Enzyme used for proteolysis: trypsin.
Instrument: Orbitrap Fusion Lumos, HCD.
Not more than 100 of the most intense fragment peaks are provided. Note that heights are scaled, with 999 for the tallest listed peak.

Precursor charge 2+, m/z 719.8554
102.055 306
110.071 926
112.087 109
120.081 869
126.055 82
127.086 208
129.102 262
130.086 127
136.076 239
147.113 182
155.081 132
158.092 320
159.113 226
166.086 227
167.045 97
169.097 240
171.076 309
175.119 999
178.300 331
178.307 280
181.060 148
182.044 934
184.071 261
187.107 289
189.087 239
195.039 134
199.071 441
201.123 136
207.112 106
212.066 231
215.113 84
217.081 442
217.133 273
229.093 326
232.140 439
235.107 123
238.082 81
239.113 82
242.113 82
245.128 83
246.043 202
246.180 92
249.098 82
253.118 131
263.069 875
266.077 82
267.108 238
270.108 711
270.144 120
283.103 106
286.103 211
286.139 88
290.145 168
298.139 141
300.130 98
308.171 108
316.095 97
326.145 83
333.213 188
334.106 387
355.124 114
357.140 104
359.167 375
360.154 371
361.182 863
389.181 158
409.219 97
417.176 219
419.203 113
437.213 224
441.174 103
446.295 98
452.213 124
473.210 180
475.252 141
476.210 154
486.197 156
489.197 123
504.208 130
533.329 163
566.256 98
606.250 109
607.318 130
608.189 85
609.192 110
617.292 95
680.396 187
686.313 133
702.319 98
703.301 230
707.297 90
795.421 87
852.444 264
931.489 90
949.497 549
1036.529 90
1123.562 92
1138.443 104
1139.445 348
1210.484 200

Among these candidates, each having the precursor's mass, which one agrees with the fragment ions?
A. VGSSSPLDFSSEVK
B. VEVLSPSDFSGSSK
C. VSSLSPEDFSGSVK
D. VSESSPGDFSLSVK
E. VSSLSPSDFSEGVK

Select D (VSESSPGDFSLSVK).

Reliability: 99%
Assigned peaks: E immonium = 102.055 | F immonium = 120.081 | y1-H2O = 129.102 | y1-NH3 = 130.086 | y1 = 147.113 | a2 = 159.113 | b2-H2O = 169.097 | b2 = 187.107 | y2 = 246.180 | b3-H2O = 298.139 | y3 = 333.213 | y4 = 446.295 | y9^2 = 475.252 | y5 = 533.329 | y6 = 680.396 | y7 = 795.421 | y8 = 852.444 | y9-H2O = 931.489 | y9 = 949.497 | y10 = 1036.529 | y11 = 1123.562